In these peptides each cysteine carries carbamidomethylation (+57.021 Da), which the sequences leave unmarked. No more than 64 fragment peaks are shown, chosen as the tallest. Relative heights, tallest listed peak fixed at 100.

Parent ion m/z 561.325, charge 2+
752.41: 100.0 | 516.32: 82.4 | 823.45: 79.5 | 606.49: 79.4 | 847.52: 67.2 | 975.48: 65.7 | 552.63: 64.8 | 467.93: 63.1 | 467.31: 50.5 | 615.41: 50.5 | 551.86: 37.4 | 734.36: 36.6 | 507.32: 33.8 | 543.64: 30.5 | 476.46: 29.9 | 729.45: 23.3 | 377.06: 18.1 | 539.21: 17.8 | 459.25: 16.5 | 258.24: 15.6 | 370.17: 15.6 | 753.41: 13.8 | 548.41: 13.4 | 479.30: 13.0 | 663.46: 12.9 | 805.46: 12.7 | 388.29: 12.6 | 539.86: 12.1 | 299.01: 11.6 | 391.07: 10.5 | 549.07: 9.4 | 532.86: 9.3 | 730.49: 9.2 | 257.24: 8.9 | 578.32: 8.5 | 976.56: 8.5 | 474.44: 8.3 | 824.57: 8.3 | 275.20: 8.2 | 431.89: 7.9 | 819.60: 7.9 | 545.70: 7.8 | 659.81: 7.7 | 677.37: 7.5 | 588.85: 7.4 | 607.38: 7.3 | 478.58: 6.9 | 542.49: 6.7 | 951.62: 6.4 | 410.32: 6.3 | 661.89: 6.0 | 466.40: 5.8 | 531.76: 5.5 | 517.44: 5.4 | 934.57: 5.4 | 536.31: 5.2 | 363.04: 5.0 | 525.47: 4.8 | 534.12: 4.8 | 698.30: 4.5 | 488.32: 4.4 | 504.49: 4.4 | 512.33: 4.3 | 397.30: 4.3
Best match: GLQAHVGAIQK
Match confidence: 0.99
Modifications: none; Chemical formula: C49H84N16O14; Bonds covered: 10 of 10; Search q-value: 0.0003; Species: Oryza sativa; Measured neutral mass: 1120.635 Da; Order taken from the database: none
Assigned peaks: 257.24 = y2-H2O; 275.20 = y2; 370.17 = b4; 388.29 = y3; 459.25 = y4; 476.46 = y9(2+); 479.30 = a5 or b10-H2O(2+); 507.32 = b5; 516.32 = y5; 517.44 = y5 13C; 532.86 = y10(2+); 552.63 = p-H2O(2+); 578.32 = a6; 615.41 = y6; 663.46 = b7; 734.36 = b8; 752.41 = y7; 753.41 = y7 13C; 805.46 = y8-H2O; 823.45 = y8; 824.57 = y8 13C; 847.52 = b9; 934.57 = y9-NH3; 951.62 = y9; 975.48 = b10; 976.56 = b10 13C

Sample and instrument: Sample: Oryza sativa. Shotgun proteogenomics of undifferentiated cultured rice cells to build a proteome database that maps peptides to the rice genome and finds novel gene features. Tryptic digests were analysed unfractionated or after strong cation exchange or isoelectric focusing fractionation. Sample details: material: undifferentiated cultured cells; extract: tryptic digest. Proteins were subjected to digestion with trypsin. MS used: LTQ Orbitrap. The fragment scans are low resolution (about ±0.5 m/z).